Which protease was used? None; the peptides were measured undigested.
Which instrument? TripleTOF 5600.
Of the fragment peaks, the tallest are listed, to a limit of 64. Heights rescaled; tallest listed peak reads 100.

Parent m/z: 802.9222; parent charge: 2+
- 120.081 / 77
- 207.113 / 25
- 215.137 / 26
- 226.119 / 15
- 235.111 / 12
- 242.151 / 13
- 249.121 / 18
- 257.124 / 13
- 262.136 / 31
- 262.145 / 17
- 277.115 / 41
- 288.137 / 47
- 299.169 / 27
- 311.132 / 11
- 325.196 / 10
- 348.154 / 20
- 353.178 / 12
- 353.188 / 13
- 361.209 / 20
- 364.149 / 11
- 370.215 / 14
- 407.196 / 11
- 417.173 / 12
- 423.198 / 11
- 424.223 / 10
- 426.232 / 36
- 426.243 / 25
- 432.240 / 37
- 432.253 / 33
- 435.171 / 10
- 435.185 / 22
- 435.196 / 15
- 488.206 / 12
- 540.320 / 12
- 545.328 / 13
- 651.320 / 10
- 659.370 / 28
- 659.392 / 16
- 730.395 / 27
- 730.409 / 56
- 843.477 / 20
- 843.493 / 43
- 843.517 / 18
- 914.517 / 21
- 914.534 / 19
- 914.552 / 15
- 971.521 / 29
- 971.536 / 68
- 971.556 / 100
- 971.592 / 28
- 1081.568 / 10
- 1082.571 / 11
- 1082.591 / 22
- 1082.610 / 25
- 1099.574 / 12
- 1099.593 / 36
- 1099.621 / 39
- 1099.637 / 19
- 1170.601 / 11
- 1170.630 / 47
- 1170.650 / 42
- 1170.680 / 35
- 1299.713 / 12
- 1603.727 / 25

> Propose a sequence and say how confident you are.
ASFEAQGALANIAVDK
Reliability: confident

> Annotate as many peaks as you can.
* 971.56 = y10
* 120.08 = imm(F)
* 730.41 = y7
* 288.14 = b3-H2O
* 843.49 = y8
* 1170.65 = y12
* 1099.62 = y11
* 432.24 = y4
* 262.14 = y2
* 659.37 = y6
* 299.17 = int. LAN
* 1082.59 = y11-NH3
* 435.19 = b4
* 348.15 = int. FEA
* 361.21 = y3
* 914.53 = y9
* 545.33 = y5
* 257.12 = int. AQG
* 242.15 = int. GAL
* 417.17 = b4-H2O
* 488.21 = b5-H2O
* 1299.71 = y13
* 364.15 = int. SFE

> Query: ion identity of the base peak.
You are looking at y10 at m/z 971.556, which corresponds to the last 10 residues (GALANIAVDK), charge 1+.

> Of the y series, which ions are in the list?
y2, y3, y4, y5, y6, y7, y8, y9, y10, y11, y12 and y13.